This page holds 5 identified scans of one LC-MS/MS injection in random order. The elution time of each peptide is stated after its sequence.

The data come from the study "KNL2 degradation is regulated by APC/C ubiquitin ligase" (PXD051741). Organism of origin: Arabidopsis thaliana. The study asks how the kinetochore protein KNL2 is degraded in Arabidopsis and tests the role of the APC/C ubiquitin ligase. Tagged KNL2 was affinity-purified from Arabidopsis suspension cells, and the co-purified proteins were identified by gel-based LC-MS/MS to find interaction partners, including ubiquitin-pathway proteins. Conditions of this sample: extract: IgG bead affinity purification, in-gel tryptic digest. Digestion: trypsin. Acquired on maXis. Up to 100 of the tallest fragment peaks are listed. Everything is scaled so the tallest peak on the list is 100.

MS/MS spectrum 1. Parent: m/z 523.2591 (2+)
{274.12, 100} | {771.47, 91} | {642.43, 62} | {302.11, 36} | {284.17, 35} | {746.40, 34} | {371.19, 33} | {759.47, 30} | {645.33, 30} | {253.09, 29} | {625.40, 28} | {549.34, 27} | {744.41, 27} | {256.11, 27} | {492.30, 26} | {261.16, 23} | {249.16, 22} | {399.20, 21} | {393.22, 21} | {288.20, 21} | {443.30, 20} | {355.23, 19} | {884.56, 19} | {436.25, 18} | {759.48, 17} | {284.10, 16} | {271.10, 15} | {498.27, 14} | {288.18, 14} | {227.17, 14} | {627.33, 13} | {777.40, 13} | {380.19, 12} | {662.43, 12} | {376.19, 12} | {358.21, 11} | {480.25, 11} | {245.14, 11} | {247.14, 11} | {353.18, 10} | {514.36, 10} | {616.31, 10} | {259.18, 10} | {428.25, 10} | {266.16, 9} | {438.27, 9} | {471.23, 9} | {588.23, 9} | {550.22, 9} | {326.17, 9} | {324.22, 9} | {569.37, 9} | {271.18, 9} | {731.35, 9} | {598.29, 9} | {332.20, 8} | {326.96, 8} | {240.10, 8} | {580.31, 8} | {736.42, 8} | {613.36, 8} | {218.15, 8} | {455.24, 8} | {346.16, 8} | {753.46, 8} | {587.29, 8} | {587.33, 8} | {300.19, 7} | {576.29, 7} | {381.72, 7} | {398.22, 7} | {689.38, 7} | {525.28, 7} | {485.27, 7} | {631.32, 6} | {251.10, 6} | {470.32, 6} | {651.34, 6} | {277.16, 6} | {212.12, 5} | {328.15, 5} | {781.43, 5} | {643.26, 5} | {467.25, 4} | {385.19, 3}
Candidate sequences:
#1 DWVFVDHK (almost certain, 99%)
Matched peaks: 284.17 y2; 399.20 y3; 498.27 y4; 645.33 y5; 744.41 y6; 302.11 b2; 266.16 y2-H2O; 627.33 y5-H2O; 284.10 b2-H2O; 274.12 a2
Elution time: 50.0 minutes

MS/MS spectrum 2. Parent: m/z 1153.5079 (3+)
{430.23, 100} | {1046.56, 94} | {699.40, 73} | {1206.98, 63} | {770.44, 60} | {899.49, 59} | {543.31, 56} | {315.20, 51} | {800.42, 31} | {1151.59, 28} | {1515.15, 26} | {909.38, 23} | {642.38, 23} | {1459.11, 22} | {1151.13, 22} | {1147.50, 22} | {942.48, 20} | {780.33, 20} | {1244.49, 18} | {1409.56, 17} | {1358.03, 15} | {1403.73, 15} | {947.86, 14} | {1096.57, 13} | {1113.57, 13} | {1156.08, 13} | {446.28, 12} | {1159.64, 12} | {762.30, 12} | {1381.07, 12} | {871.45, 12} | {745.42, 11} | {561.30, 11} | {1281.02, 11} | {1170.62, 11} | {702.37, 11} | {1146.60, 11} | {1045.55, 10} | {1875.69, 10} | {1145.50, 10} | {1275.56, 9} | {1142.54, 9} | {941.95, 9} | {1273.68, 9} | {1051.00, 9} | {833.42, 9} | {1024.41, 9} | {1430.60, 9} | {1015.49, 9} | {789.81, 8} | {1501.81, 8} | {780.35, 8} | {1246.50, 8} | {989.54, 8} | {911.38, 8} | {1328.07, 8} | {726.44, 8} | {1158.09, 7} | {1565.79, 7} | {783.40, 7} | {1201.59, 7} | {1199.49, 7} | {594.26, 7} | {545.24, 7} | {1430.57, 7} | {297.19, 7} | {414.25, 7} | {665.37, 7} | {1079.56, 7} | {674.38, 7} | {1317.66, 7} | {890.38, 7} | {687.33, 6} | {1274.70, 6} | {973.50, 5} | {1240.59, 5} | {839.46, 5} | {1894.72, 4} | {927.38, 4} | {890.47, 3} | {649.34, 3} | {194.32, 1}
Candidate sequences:
#1 IMFSDWEN[Deamidated]GYNAM[Oxidation]TDTYENLFEAGVIDPAK (almost certain, 98%)
Matched peaks: 315.20 y3; 430.23 y4; 543.31 y5; 642.38 y6; 699.40 y7; 770.44 y8; 899.49 y9; 1046.56 y10; 1159.64 y11; 1273.68 y12; 1565.79 y14; 783.40 y14(2+); 941.95 y17(2+); 1015.49 y18(2+); 1051.00 y19(2+); 1275.56 y23(2+); 594.26 b5; 780.33 b6; 909.38 b7; 1024.41 b8; 1244.49 b10; 297.19 y3-H2O; 1875.69 b16-H2O; 1147.50 p-H2O(3+)
Elution time: 78.8 minutes

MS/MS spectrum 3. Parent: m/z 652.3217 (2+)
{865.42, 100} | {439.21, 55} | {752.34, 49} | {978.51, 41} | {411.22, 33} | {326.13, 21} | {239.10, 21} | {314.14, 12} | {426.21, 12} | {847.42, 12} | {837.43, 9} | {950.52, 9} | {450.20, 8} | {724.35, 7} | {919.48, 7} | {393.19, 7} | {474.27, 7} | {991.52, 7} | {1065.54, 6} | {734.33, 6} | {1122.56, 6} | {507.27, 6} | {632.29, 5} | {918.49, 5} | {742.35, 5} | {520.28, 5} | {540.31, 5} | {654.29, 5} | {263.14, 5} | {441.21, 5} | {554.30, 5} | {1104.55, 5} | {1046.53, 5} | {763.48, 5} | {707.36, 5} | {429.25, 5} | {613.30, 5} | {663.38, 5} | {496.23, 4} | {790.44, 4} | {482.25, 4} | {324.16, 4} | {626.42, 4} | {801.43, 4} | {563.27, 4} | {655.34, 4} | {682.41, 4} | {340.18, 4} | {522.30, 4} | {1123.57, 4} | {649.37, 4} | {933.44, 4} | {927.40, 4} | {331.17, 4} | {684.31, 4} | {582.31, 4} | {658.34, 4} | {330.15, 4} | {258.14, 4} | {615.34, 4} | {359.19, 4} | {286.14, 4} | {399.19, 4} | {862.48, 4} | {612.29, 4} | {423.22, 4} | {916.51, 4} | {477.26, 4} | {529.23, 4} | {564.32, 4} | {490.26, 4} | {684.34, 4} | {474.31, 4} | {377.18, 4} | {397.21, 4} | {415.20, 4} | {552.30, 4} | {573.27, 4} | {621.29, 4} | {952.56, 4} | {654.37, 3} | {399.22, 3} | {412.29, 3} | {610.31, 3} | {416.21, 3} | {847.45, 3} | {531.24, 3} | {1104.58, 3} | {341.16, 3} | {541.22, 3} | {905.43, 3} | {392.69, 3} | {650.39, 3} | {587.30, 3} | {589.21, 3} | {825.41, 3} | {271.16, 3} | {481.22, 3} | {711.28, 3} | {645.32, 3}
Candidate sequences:
#1 MGLHPSEIISGY (almost certain, 99%)
Matched peaks: 239.10 y2; 326.13 y3; 552.30 y5; 439.21 b4; 752.34 b7; 865.42 b8; 978.51 b9; 1065.54 b10; 1122.56 b11; 734.33 b7-H2O; 847.42 b8-H2O; 1104.55 b11-H2O; 411.22 a4; 724.35 a7; 837.43 a8; 950.52 a9; 258.14 internal ISG; 314.14 internal PSE
Elution time: 46.6 minutes

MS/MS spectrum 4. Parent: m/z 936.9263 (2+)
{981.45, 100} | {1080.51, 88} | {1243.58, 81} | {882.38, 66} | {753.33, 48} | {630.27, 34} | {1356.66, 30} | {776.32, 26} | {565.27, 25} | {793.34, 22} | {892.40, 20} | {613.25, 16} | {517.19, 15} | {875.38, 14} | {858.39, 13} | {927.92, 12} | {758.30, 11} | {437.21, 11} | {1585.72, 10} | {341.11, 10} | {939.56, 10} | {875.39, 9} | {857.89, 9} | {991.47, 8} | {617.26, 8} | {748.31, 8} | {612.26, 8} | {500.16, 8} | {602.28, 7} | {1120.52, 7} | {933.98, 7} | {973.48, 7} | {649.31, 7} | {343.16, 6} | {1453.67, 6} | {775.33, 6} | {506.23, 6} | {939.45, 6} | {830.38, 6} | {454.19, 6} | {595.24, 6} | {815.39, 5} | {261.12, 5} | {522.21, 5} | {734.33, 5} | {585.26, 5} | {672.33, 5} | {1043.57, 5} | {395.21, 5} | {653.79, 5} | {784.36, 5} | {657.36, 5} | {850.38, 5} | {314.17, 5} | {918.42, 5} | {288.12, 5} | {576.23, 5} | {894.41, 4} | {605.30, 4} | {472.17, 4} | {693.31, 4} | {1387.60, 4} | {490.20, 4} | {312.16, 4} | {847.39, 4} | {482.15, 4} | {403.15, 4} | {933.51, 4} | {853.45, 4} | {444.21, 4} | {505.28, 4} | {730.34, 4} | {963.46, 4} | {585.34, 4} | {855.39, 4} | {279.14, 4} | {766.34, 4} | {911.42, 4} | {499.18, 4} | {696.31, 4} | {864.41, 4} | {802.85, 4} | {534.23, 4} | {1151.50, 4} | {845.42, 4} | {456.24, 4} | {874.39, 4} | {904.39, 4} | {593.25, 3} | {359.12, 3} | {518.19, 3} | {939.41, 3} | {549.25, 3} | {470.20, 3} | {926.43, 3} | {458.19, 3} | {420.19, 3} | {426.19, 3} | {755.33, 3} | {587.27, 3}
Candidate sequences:
#1 SAEN[Deamidated]NLYVVEGMQFDR (almost certain, 98%)
Matched peaks: 437.21 y3; 565.27 y4; 696.31 y5; 753.33 y6; 882.38 y7; 981.45 y8; 1080.51 y9; 1243.58 y10; 1356.66 y11; 1585.72 y13; 857.89 y14(2+); 288.12 b3; 403.15 b4; 517.19 b5; 630.27 b6; 793.34 b7; 892.40 b8; 991.47 b9; 1120.52 b10; 420.19 y3-NH3; 1453.67 y12-NH3; 784.36 y13-H2O(2+); 499.18 b5-H2O; 500.16 b5-NH3; 612.26 b6-H2O; 613.25 b6-NH3; 775.33 b7-H2O; 776.32 b7-NH3; 874.39 b8-H2O; 875.38 b8-NH3; 602.28 a6; 864.41 a8; 927.92 p-H2O(2+); 341.11 internal EN[Deamidated]N-H2O; 359.12 internal EN[Deamidated]N; 506.23 internal N[Deamidated]NLY; 858.39 y14(2+) 13C
Elution time: 55.5 minutes

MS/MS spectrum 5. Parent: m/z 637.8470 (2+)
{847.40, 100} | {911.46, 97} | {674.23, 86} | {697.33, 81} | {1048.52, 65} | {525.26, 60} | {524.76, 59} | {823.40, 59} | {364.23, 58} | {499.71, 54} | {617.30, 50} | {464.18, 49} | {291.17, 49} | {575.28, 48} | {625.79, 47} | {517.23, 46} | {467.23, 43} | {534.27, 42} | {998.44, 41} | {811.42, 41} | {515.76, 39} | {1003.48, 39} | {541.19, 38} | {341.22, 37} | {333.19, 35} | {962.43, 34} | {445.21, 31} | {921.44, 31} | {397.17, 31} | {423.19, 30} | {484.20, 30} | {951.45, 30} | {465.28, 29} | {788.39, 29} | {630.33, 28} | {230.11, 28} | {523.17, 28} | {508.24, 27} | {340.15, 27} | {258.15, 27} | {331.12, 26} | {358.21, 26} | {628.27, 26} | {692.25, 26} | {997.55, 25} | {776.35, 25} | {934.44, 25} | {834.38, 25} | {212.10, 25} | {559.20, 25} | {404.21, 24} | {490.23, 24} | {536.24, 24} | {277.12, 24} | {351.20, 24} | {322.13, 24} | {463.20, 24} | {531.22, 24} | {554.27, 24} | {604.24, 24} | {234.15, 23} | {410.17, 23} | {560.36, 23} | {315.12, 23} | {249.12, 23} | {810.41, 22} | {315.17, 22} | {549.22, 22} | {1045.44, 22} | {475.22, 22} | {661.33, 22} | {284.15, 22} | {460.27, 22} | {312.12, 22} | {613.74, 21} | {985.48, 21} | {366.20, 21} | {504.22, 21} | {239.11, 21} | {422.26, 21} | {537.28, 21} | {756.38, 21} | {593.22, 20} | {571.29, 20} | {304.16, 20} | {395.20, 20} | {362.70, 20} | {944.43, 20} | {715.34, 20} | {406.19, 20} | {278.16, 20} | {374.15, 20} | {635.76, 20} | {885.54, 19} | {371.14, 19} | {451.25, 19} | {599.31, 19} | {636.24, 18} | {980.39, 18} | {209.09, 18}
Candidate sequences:
#1 LLHTLYGQAMK (almost certain, 98%)
Matched peaks: 278.16 y2; 534.27 y5; 697.33 y6; 810.41 y7; 911.46 y8; 1048.52 y9; 524.76 y9(2+); 364.23 b3; 465.28 b4; 997.55 b9; 515.76 y9-H2O(2+); 560.36 b5-H2O; 525.26 y9(2+) 13C
Elution time: 33.2 minutes